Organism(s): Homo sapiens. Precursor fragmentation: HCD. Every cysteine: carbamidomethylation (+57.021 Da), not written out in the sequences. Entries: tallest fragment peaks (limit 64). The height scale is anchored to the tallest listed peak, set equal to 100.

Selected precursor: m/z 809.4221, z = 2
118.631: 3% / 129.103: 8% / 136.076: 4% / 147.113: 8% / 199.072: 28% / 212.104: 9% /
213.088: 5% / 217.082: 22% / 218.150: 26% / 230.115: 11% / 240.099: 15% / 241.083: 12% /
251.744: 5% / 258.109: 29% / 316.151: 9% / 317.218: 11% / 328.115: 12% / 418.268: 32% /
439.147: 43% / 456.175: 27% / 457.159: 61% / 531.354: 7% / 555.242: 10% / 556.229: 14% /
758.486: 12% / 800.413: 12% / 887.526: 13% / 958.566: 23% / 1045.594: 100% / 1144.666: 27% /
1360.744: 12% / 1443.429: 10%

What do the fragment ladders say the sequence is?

With m/z 809.4221 and charge 2+, the precursor has a neutral mass of 1616.830 Da.

y series, C-terminal residue first, counted from water plus a proton (19.018):
y1 147.113: +128.095 = K
y2 218.150: +71.037 = A
y3 317.218: +99.068 = V
y4 418.268: +101.050 = T
y5 531.354: +113.086 = L/I
y7 758.486: +227.132 = a gap, perhaps A + R, or L/I + N, or Q + V
y8 887.526: +129.040 = E
y9 958.566: +71.040 = A
y10 1045.594: +87.028 = S
y11 1144.666: +99.072 = V
y13 1360.744: +216.078 = a gap, perhaps D + T, or E + S
From: last y ion; to: whole peptide (MH+); difference: 257.09 = a gap, perhaps C(+57.02) + P, or E + Q

Putting the steps together: [257.09][216.078]VSAE[227.132]LTVAK. This is not a full sequence. L stands for leucine or isoleucine, which have the same mass.

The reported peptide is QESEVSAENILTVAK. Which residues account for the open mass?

257.09 Da is QE, whose residues add up to 257.101.
216.078 Da is SE, whose residues add up to 216.075.
227.132 Da is NI, whose residues add up to 227.127.
The whole peptide comes to 1616.826 Da, against 1616.830 measured.

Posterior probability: 99%
Labelled peaks:
1045.594,y10
457.159,b4-NH3
418.268,y4
258.109,b2
199.072,int(ES-H2O)
456.175,b4-H2O
1144.666,y11
218.150,y2
958.566,y9
217.082,int(ES)
240.099,b2-H2O
556.229,b5-NH3
887.526,y8
800.413,prec-H2O++
758.486,y7
1360.744,y13
328.115,b3-NH3
241.083,b2-NH3
317.218,y3
230.115,a2
555.242,b5-H2O
316.151,int(SEV)
129.103,y1-H2O
147.113,y1
531.354,y5